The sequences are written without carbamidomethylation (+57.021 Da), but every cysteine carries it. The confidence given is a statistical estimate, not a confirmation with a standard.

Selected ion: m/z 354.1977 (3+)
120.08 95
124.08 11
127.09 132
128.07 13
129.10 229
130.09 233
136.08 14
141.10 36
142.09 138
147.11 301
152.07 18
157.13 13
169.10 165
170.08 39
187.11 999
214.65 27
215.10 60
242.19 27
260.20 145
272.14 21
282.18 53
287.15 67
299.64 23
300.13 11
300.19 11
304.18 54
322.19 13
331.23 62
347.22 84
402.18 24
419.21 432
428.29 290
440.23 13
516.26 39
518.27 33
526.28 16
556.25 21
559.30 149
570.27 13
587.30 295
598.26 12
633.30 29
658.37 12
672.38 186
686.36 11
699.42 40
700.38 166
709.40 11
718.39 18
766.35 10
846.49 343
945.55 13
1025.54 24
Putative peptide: DVFRDPALK (0.99)
Matched intensity: 71% | Bonds covered: 8 of 8 | Source protein: Large ribosomal subunit protein eL27 (Rpl27, P61358) | Protein positions: 99-107 | Species: Mus musculus | Observed mass: 1059.571 Da | Residues whose order the peaks leave open: none
Assigned peaks:
120.08,imm F
129.10,y1-H2O
130.09,y1-NH3
141.10,internal PA-CO
147.11,y1
169.10,internal PA
187.11,a2
214.65,y4^2+
215.10,b2
242.19,y2-H2O
260.20,y2
272.14,internal RD
282.18,internal PAL
304.18,internal FR
331.23,y3
419.21,internal FRD
428.29,y4
440.23,internal RDPA
516.26,internal FRDP
518.27,b4
633.30,b5
699.42,y6
846.49,y7
945.55,y8

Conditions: The sample comes from Mus musculus. The proteins were cleaved with trypsin. Instrument = Q Exactive HF. The peak lists were processed by MaxQuant, which moves fragments of known charge to their 1+ m/z.